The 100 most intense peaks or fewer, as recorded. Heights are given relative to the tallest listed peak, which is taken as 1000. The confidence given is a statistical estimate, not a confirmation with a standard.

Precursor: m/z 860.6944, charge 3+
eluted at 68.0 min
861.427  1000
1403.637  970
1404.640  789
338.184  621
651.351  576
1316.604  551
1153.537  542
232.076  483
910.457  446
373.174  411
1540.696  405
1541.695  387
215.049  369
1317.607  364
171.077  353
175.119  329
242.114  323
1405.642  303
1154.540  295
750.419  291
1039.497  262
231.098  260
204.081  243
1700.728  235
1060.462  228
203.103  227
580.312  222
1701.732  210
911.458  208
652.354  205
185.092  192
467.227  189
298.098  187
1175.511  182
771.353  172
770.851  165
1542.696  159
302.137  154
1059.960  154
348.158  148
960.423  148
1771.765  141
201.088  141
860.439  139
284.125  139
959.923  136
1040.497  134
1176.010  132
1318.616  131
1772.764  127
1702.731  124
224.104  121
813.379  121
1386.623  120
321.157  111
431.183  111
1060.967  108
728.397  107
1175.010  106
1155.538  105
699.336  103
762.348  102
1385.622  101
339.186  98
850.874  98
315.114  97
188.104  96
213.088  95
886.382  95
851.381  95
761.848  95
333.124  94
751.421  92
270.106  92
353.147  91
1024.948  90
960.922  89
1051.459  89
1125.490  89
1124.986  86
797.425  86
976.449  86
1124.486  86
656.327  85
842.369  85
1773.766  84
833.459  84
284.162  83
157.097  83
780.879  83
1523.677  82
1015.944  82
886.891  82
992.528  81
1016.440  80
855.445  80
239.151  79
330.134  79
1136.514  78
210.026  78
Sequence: AC(cam)TEAEFAC(cam)HSYNEC(cam)VALEYR 0.99
Error: +3.8 ppm
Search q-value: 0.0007
Protein's organism: Homo sapiens
Observed mass: 2579.061 Da
Order taken from the database: A1-C2, A5-E6
Fragment assignments: y1 175.119, y2 338.184, y3 467.227, y4 580.312, y5 651.351, y6 750.419, y7 910.457, y8 1039.497, y9 1153.537, y10 1316.604, y11 1403.637, y12 1540.696, y12(2+) 770.851, y13 1700.728, y13(2+) 850.874, y14 1771.765, y14(2+) 886.382, y15(2+) 959.923, y17(2+) 1059.960, y18(2+) 1124.486, y19(2+) 1175.010, b2 232.076, b3 333.124, y2-NH3 321.157, y9-NH3 1136.514, y11-H2O 1385.622, y12-NH3 1523.677, y12-H2O(2+) 761.848, b3-H2O 315.114, a2 204.081, EA internal 201.088, TE-CO internal 203.103, TE-H2O internal 213.088, TE internal 231.098, C(cam)H-CO internal 270.106, TEA-H2O internal 284.125, C(cam)H internal 298.098, TEA internal 302.137, EAE internal 330.134, AEF internal 348.158, TEAE internal 431.183, y2 M+1 339.186, y5 M+1 652.354, y6 M+1 751.421, y12-H2O(2+) M+1 762.348, y12(2+) M+1 771.353, y13(2+) M+1 851.381, y14(2+) M+1 886.891, y7 M+1 911.458, y15(2+) M+1 960.423, y15(2+) M+2 960.922, y8 M+1 1040.497, y17(2+) M+1 1060.462, y17(2+) M+2 1060.967, y18(2+) M+1 1124.986, y18(2+) M+2 1125.490, y9 M+1 1154.540, y9 M+2 1155.538, y19(2+) M+1 1175.511, y19(2+) M+2 1176.010, y10 M+1 1317.607, y10 M+2 1318.616, y11-H2O M+1 1386.623, y11 M+1 1404.640, y11 M+2 1405.642, y12 M+1 1541.695, y12 M+2 1542.696, y13 M+1 1701.732, y13 M+2 1702.731, y14 M+1 1772.764, y14 M+2 1773.766

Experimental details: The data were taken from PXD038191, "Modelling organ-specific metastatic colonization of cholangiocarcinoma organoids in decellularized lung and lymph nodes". Taxonomy: Homo sapiens. Sample details: material: decellularized lung tissue. enzyme=trypsin. Acquired on Orbitrap Fusion Lumos with HCD.